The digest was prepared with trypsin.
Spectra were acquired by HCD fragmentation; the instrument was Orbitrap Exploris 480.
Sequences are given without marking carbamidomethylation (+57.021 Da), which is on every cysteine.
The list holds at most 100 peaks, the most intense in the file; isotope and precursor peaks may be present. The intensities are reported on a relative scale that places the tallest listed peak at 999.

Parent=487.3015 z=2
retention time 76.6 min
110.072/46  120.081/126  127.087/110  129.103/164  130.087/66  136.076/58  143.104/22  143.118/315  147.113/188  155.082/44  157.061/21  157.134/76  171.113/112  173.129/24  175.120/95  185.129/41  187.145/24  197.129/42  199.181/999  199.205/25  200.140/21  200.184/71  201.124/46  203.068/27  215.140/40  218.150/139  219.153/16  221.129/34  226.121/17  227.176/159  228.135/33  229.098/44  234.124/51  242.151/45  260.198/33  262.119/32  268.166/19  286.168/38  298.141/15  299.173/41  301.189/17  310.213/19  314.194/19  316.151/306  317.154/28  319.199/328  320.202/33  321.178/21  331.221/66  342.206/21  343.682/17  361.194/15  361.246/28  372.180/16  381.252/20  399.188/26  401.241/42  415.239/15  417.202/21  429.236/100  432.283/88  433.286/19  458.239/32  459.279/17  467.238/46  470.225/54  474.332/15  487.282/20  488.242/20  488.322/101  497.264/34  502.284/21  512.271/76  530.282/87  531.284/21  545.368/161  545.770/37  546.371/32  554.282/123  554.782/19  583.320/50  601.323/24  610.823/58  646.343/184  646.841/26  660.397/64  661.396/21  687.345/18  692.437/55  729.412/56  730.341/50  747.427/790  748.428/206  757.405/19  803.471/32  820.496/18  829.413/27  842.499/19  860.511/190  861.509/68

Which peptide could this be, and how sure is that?
IISDLLTAK 99%

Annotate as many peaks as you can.
| m/z | ion |
|---|---|
| 147.11 | y1 |
| 218.15 | y2 |
| 319.20 | y3 |
| 432.28 | y4 |
| 545.37 | y5 |
| 660.40 | y6 |
| 747.43 | y7 |
| 860.51 | y8 |
| 227.18 | b2 |
| 429.24 | b4 |
| 129.10 | y1-H2O |
| 130.09 | y1-NH3 |
| 200.14 | y2-H2O |
| 201.12 | y2-NH3 |
| 301.19 | y3-H2O |
| 729.41 | y7-H2O |
| 842.50 | y8-H2O |
| 199.18 | a2 |
| 401.24 | a4 |
| 187.15 | LT-CO internal |
| 197.13 | LT-H2O internal |
| 203.07 | SD internal |
| 215.14 | LT internal |
| 298.14 | ISD-H2O internal |
| 316.15 | ISD internal |
| 342.21 | DLL internal |
| 200.18 | a2 13C |
| 219.15 | y2 13C |
| 317.15 | ISD internal 13C |
| 320.20 | y3 13C |
| 433.29 | y4 13C |
| 546.37 | y5 13C |
| 661.40 | y6 13C |
| 748.43 | y7 13C |
| 861.51 | y8 13C |
Another precursor seems to contribute: GPQFAITIK, 2+, precursor 487.79. Ions: b2 155.08, y2 260.20, y3 361.25, y4 474.33, y6 692.44, y7 820.50